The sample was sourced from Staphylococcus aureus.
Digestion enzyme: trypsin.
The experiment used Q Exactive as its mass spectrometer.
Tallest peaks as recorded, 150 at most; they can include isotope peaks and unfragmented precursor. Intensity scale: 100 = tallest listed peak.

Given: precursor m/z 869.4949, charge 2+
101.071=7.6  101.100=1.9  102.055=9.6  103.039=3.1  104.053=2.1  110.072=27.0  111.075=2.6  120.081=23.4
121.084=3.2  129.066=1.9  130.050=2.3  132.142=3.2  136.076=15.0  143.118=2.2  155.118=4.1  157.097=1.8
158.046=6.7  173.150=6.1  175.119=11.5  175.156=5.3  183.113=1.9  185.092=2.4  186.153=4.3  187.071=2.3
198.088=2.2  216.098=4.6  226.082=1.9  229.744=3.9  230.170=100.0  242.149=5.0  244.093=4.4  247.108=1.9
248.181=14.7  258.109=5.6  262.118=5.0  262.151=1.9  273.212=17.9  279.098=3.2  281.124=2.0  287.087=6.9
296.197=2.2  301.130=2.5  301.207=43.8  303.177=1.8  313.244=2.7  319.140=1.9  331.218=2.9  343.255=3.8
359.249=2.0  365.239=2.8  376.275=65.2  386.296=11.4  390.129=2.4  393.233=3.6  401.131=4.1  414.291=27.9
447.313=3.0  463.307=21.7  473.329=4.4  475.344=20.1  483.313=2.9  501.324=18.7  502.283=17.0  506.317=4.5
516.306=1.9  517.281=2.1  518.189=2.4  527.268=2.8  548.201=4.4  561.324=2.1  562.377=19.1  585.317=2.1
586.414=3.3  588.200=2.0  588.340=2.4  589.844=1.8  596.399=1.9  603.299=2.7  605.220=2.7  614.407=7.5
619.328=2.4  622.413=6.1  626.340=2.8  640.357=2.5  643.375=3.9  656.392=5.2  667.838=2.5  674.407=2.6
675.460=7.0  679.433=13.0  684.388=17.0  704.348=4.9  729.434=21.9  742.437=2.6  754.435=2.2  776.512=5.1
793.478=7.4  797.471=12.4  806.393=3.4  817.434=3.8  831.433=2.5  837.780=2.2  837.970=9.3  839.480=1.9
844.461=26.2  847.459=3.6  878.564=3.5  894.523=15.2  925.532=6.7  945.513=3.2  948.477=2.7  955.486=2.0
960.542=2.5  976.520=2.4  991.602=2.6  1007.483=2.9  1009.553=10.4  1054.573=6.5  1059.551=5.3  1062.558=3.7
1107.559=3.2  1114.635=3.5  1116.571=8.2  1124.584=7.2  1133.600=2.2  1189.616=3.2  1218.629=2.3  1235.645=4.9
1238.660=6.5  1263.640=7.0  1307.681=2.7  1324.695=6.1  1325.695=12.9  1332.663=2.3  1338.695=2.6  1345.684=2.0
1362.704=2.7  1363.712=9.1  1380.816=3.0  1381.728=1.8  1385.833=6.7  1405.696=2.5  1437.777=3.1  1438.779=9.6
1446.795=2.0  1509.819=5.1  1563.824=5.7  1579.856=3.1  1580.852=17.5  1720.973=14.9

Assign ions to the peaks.
120.081 -> F immonium | 121.084 -> F immonium M+1 | 198.088 -> internal-TN-H2O | 216.098 -> internal-TN | 230.170 -> cleaved tag | 273.212 -> a1 | 301.207 -> b1 | 319.140 -> internal-NGF | 359.249 -> y1-NH3 | 376.275 -> y1 | 386.296 -> a2 | 414.291 -> b2 | 473.329 -> a3 | 475.344 -> y2 | 483.313 -> b3-H2O | 501.324 -> b3 | 586.414 -> a4 | 596.399 -> b4-H2O | 614.407 -> b4 | 622.413 -> y3 | 679.433 -> y4 | 729.434 -> b5 | 793.478 -> y5 | 844.461 -> b6 | 894.523 -> y6 | 945.513 -> b7 | 1009.553 -> y7 | 1059.551 -> b8 | 1107.559 -> y8-NH3 | 1116.571 -> b9 | 1124.584 -> y8 | 1235.645 -> a10 | 1263.640 -> b10 | 1324.695 -> y10 | 1345.684 -> b11-NH3 | 1362.704 -> b11 | 1437.777 -> y11

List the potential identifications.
{"(tmt)-ALSLDDTNGFVK(tmt)": 0.99}

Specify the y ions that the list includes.
y1, y2, y3, y4, y5, y6, y7, y8, y10 and y11.

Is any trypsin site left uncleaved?
None.

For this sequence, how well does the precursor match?
Taking 869.4930 as the calculated m/z, the error equals +2.2 ppm.

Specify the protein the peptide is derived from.
Dihydrolipoyl dehydrogenase (pdhD, P0A0E8), residues 388 to 399 (shared; other genes: 3).